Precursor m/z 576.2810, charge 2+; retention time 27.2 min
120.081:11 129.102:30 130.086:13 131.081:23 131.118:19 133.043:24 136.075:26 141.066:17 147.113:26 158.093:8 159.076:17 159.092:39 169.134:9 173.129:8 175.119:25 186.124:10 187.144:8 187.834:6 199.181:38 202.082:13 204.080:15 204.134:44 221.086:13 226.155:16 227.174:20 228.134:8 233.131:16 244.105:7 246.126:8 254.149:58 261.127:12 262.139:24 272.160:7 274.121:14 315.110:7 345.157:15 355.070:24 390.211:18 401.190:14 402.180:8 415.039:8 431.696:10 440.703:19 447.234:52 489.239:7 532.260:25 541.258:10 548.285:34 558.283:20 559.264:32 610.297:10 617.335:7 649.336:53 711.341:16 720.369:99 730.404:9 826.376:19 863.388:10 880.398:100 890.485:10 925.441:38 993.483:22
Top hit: GTLC[+57.0215]ATTGWGK
Probability: 99%
Modifications: carbamidomethylation on C4 | Calculated monoisotopic mass: 1150.5441 Da | Intensity explained: 57% | Backbone bonds with an ion: 9 of 10 | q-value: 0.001 | Observed mass: 1150.547 Da
Assigned peaks:
y1	147.11
y2	204.13
y3	390.21
y4	447.23
y5	548.29
y6	649.34
y7	720.37
y8	880.40
y8^2+	440.70
y9	993.48
b2	159.08
b3	272.16
y1-18	129.10
y1-17	130.09
y2-18	186.12
y8-18^2+	431.70
b2-18	141.07
b3-18	254.15
a2	131.08
int LC[+57.0215]-28	246.13
int LC[+57.0215]	274.12
int LC[+57.0215]A	345.16
int TGWG	402.18
imm. C(cam)	133.04
imm. W	159.09

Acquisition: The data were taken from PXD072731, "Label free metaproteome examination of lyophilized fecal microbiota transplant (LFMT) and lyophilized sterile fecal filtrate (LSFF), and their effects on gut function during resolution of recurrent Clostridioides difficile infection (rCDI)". The sample derives from Homo sapiens. Metaproteomics of stool from recurrent Clostridioides difficile infection patients treated with lyophilized fecal microbiota transplant (LFMT) or lyophilized sterile fecal filtrate (LSFF), at baseline and 24 weeks after treatment. The investigational products themselves were also compared, split into soluble and insoluble fractions. The runs here appear to be the investigational product fractions. The protein sample was treated with trypsin for digestion. How were the spectra acquired? On Orbitrap Exploris 480, using HCD.